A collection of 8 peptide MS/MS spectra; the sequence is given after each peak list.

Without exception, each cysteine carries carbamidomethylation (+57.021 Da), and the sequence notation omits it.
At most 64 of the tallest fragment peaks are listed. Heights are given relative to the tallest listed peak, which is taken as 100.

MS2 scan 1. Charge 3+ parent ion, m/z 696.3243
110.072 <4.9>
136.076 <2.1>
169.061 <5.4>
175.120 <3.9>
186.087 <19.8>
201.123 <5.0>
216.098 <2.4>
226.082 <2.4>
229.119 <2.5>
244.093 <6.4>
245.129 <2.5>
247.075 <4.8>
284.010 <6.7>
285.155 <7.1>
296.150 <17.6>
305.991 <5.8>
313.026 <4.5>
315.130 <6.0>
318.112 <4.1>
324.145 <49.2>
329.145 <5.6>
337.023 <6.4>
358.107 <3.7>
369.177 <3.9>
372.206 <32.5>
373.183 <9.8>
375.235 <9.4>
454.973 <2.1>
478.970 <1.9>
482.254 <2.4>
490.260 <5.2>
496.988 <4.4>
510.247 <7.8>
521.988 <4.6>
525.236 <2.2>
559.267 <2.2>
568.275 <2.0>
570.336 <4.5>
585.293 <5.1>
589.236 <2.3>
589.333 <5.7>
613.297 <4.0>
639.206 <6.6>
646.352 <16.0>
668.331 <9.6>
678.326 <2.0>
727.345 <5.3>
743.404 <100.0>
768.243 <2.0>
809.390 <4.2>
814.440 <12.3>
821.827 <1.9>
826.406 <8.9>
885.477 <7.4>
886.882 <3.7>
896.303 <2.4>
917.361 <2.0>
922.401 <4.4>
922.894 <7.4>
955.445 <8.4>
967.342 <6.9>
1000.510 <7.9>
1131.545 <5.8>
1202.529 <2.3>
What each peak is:
175.120 y(1) +R
375.235 y(3) +LS
490.260 y(4) +D
589.333 y(5) +V
646.352 y(6) +G
743.404 y(7) +P
372.206 y(7)++
814.440 y(8) +A
885.477 y(9) +A
1000.510 y(10) +D
1131.545 y(11) +M
186.087 b(2) +GQ
285.155 b(3) +V
613.297 b(7)
727.345 b(8) +N
826.406 b(9) +V
955.445 b(10) +E
245.129 y(2)-NH3
169.061 b(2)-NH3
809.390 b(9)-NH3
201.123 LS internal
229.119 VE internal
247.075 MD internal
318.112 MDA internal
329.145 DVN internal
369.177 PGVD internal
Ranked matches:
- GQVGGDVNVEMDAAPGVDLSR isolated at M+1 [0.90]
PTMs: none; Calculated mass: 2084.9797 Da; Matched intensity: 57%; Measured neutral mass: 2085.951 Da (M+1 peak)

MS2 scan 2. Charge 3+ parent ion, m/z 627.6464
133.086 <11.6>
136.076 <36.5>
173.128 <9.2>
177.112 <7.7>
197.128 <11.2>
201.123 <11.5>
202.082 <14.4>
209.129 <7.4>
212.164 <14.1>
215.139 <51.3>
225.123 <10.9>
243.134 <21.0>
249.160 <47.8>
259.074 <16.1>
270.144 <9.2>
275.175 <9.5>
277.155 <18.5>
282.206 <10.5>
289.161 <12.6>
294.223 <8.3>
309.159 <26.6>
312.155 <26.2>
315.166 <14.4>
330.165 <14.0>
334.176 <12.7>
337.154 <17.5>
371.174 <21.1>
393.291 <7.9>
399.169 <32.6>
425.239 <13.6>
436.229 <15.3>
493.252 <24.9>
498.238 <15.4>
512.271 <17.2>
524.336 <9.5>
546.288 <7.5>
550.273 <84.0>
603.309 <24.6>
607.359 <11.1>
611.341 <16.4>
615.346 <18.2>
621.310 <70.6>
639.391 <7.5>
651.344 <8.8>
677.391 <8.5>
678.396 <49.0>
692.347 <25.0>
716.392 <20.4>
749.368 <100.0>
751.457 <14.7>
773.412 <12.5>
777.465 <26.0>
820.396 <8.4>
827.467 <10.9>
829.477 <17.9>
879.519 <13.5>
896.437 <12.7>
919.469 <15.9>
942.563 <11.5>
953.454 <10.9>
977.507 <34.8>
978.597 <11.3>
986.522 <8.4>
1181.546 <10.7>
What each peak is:
289.161 y(3) +GGR
436.229 y(4) +F
493.252 y(5) +G
550.273 y(6) +G
621.310 y(7) +A
692.347 y(8) +A
749.368 y(9) +G
896.437 y(10) +F
953.454 y(11) +G
1181.546 y(15)
243.134 b(2) +(ac)-SI
330.165 b(3) +S
225.123 b(2)-H2O
312.155 b(3)-H2O
425.239 b(4)-H2O
512.271 b(5)-H2O
611.341 b(6)-H2O
215.139 a(2)
173.128 IS-CO internal
201.123 IS internal
315.166 SVAG internal
Ranked matches:
- (ac)-SISISVAGGGGGFGAAGGFGGR [0.99]
PTMs: acetylation on the N-terminus; Calculated mass: 1879.9177 Da; Matched intensity: 45%; Measured neutral mass: 1879.917 Da

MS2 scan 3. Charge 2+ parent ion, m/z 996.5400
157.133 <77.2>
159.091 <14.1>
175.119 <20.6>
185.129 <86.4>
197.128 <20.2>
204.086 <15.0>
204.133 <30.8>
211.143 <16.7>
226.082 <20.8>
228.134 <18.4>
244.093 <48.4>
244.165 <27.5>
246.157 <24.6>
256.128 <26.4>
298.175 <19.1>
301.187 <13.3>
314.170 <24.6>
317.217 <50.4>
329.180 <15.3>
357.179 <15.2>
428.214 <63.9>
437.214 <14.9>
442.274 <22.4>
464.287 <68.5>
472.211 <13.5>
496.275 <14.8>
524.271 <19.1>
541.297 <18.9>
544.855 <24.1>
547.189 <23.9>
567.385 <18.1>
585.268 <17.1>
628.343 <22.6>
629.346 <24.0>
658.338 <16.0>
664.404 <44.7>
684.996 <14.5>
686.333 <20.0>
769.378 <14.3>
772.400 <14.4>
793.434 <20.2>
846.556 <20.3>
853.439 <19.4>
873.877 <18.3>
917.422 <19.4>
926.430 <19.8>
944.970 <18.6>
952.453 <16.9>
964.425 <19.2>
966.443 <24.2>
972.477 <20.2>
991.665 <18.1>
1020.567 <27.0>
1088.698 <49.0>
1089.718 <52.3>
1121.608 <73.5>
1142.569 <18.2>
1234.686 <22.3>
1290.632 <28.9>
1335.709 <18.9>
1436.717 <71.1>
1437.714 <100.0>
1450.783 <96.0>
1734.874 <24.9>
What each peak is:
204.133 y(2) +GK
317.217 y(3) +L
464.287 y(4) +F
664.404 y(6) +SL
793.434 y(7) +E
1020.567 y(9) +NL
1121.608 y(10) +T
1234.686 y(11) +L
1450.783 y(13) +DT
185.129 b(2) +AI
314.170 b(3) +E
428.214 b(4) +N
541.297 b(5) +I
524.271 b(5)-NH3
853.439 b(8)-NH3
157.133 a(2)
329.180 LTN internal
Ranked matches:
- AIENIDTLTNLESLFLGK isolated at M+1 [0.90]
PTMs: none; Calculated mass: 1990.0623 Da; Matched intensity: 40%; Measured neutral mass: 1991.065 Da (M+1 peak)

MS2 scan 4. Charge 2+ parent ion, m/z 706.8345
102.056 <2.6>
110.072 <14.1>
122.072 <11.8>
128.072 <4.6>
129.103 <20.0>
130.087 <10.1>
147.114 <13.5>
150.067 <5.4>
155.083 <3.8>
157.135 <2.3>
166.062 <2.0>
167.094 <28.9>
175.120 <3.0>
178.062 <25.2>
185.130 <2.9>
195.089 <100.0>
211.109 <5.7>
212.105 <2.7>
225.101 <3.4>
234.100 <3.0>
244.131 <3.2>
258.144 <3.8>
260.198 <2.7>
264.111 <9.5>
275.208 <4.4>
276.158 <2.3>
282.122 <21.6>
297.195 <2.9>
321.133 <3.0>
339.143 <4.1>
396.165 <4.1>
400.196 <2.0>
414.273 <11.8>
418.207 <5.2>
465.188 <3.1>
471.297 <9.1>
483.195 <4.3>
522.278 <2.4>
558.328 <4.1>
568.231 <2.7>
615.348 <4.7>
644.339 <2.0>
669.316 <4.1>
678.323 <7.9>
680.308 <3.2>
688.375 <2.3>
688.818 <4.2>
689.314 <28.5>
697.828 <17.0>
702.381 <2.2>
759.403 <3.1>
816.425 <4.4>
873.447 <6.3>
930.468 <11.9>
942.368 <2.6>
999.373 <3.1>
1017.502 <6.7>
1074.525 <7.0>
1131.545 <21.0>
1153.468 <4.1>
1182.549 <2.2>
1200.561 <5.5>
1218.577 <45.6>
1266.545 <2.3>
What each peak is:
147.114 y(1) +K
260.198 y(2) +I
414.273 y(4) +PG
471.297 y(5) +G
558.328 y(6) +S
615.348 y(7) +G
702.381 y(8) +S
759.403 y(9) +G
816.425 y(10) +G
873.447 y(11) +G
930.468 y(12) +G
1017.502 y(13) +S
1074.525 y(14) +G
1131.545 y(15) +G
1218.577 y(16) +S
678.323 y(17)++ +H
195.089 b(2) +GH
282.122 b(3) +S
339.143 b(4) +G
396.165 b(5) +G
483.195 b(6) +S
942.368 b(13)
1153.468 b(16) +GPG
1266.545 b(17) +I
129.103 y(1)-H2O
130.087 y(1)-NH3
1200.561 y(16)-H2O
669.316 y(17)-H2O++
264.111 b(3)-H2O
321.133 b(4)-H2O
465.188 b(6)-H2O
568.231 b(16)-H2O++
167.094 a(2)
697.828 precursor-H2O++
155.083 GP internal
212.105 GPG internal
225.101 HS internal
110.072 Imm-H
Ranked matches:
- GHSGGSGGGGSGSGPGIK [0.99]
PTMs: none; Calculated mass: 1411.6440 Da; Matched intensity: 76%; Measured neutral mass: 1411.654 Da

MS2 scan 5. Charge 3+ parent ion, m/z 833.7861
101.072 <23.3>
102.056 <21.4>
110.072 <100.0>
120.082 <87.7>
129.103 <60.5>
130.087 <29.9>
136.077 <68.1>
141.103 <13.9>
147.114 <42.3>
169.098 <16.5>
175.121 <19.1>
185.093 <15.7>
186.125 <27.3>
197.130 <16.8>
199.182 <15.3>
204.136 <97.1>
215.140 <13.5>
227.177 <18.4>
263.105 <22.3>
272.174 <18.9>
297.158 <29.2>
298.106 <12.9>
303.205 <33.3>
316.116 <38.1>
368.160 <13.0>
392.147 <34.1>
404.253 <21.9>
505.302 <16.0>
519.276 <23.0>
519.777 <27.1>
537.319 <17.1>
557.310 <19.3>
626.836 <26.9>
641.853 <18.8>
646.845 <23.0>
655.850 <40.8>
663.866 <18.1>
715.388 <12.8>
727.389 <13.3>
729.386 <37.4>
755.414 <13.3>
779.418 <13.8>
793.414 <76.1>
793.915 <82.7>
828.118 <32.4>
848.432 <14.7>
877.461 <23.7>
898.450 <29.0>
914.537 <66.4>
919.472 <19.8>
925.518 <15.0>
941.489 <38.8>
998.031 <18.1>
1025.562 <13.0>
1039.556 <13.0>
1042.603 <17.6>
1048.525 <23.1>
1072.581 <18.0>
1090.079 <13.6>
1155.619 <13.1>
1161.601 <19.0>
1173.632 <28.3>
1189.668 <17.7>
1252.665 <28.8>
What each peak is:
147.114 y(1) +K
204.136 y(2) +G
303.205 y(3) +V
404.253 y(4) +T
505.302 y(5) +T
914.537 y(9)
1042.603 y(10) +Q
1189.668 y(11) +F
663.866 y(12)++ +H
557.310 b(5)
755.414 b(7) +PT
925.518 b(9) +LG
1072.581 b(10) +F
1173.632 b(11) +T
655.850 b(12)++ +H
729.386 b(13)++ +F
793.414 b(14)++ +Q
877.461 b(16)++ +PA
941.489 b(17)++ +Q
998.031 b(18)++ +L
129.103 y(1)-H2O
130.087 y(1)-NH3
186.125 y(2)-H2O
1025.562 y(10)-NH3
779.418 y(14)-NH3++
1155.619 b(11)-H2O
646.845 b(12)-H2O++
1039.556 b(19)-H2O++
1090.079 b(20)-H2O++
102.056 a(1)
828.118 precursor-NH3+++
141.103 PA-CO internal
169.098 PA internal
197.130 TL-H2O internal
215.140 TL internal
297.158 QPA internal
101.072 Imm-Q
110.072 Imm-H
120.082 Imm-F
793.915 b(14)++ isotope
Ranked matches:
- ERASLPTLGFTHFQPAQLTTVGK [0.99]
PTMs: none; Calculated mass: 2498.3282 Da; Matched intensity: 70%; Measured neutral mass: 2498.336 Da

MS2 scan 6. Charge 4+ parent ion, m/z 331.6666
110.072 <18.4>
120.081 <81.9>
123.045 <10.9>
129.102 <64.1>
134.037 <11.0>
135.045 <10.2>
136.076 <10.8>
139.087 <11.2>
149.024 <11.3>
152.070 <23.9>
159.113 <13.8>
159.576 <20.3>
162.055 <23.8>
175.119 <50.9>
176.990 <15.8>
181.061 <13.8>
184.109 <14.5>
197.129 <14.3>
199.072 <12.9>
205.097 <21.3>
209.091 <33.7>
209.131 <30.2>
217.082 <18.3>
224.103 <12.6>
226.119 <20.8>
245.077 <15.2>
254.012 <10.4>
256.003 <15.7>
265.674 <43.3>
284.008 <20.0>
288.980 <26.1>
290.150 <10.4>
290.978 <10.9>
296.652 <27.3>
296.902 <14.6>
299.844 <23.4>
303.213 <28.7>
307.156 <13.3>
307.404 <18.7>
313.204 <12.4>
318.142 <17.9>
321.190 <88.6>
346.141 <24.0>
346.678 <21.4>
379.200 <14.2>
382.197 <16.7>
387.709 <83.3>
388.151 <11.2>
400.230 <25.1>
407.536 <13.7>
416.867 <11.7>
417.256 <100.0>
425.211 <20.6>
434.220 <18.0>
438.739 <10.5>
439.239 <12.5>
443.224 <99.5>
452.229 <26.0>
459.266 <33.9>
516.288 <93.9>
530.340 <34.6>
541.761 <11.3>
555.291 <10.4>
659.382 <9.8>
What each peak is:
175.119 y(1) +R
303.213 y(2) +K
417.256 y(3) +N
209.131 y(3)++
530.340 y(4) +I
265.674 y(4)++
659.382 y(5) +E
387.709 y(6)++ +D
452.229 y(7)++ +E
400.230 y(3)-NH3
321.190 y(5)-H2O++
443.224 y(7)-H2O++
136.076 Imm-Y
Ranked matches:
- (ac)-SKYEDEINKR [0.90]
PTMs: acetylation on the N-terminus; Calculated mass: 1322.6466 Da; Matched intensity: 38%; Measured neutral mass: 1322.637 Da

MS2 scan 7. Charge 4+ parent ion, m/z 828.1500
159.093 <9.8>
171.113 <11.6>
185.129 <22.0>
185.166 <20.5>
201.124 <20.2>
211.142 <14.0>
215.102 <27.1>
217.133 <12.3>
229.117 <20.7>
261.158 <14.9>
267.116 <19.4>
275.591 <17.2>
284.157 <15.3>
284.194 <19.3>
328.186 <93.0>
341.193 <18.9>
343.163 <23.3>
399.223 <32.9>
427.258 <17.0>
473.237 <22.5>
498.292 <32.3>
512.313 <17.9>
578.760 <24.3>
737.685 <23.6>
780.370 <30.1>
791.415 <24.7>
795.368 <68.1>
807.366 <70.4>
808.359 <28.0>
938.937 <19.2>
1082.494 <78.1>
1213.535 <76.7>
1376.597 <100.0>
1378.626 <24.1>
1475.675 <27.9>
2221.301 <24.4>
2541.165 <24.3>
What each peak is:
341.193 y(3) +HGK
807.366 y(7)
1082.494 y(9) +FQ
1213.535 y(10) +M
1376.597 y(11) +Y
1475.675 y(12) +V
215.102 b(2) +VD
328.186 b(3) +I
427.258 b(4) +V
498.292 b(5) +A
171.113 VA internal
185.129 AI internal
201.124 DI-CO internal
229.117 DI internal
261.158 FI internal
343.163 IND internal
399.223 DIVA internal
473.237 DPFI internal
Ranked matches:
- VDIVAINDPFIDLNYMVYMFQYDSTHGK isolated at M+1 [0.85]
PTMs: none; Calculated mass: 3307.5570 Da; Matched intensity: 62%; Measured neutral mass: 3308.571 Da (M+1 peak)

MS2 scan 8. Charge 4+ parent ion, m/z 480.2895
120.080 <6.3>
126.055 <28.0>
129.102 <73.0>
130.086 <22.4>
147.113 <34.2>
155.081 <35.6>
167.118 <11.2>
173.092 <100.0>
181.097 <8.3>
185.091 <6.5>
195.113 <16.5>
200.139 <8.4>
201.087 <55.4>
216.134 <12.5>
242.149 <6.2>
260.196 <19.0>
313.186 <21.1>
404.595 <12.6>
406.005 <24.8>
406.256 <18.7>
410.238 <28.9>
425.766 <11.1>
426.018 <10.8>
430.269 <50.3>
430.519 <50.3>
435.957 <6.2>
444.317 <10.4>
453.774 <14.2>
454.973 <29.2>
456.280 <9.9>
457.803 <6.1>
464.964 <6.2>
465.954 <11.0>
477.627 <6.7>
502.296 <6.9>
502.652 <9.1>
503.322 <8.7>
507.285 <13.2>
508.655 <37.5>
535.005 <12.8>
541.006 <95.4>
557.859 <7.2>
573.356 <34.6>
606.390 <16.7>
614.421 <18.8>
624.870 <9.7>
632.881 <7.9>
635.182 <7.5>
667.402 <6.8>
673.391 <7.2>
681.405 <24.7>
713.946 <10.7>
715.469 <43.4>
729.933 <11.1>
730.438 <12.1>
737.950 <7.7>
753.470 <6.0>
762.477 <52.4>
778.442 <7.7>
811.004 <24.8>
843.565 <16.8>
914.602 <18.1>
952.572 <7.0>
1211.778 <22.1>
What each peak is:
147.113 y(1) +K
260.196 y(2) +I
444.317 y(4) +AL
614.421 y(6) +GL
715.469 y(7) +T
843.565 y(8) +K
914.602 y(9) +A
457.803 y(9)++
557.859 y(11)++ +TV
1211.778 y(12) +P
606.390 y(12)++
404.595 y(12)+++
713.946 y(14)++ +SK
762.477 y(15)++ +P
508.655 y(15)+++
811.004 y(16)++ +P
541.006 y(16)+++
406.005 y(16)++++
573.356 y(17)+++ +P
430.269 y(17)++++
201.087 b(2) +AE
129.102 y(1)-H2O
130.086 y(1)-NH3
753.470 y(15)-H2O++
173.092 a(2)
167.118 PP-CO internal
185.091 PS internal
195.113 PP internal
200.139 AK internal
216.134 SK internal
242.149 GLA internal
313.186 PSK internal
410.238 PPSK internal
406.256 y(16)++++ isotope
430.519 y(17)++++ isotope
Ranked matches:
- AEPPPSKPTVAKTGLALIK [0.99]
PTMs: none; Calculated mass: 1917.1299 Da; Matched intensity: 74%; Measured neutral mass: 1917.129 Da

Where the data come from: In terms of species, the sample is from Homo sapiens. The enzyme used for digestion was trypsin. Peptide fragmentation: HCD.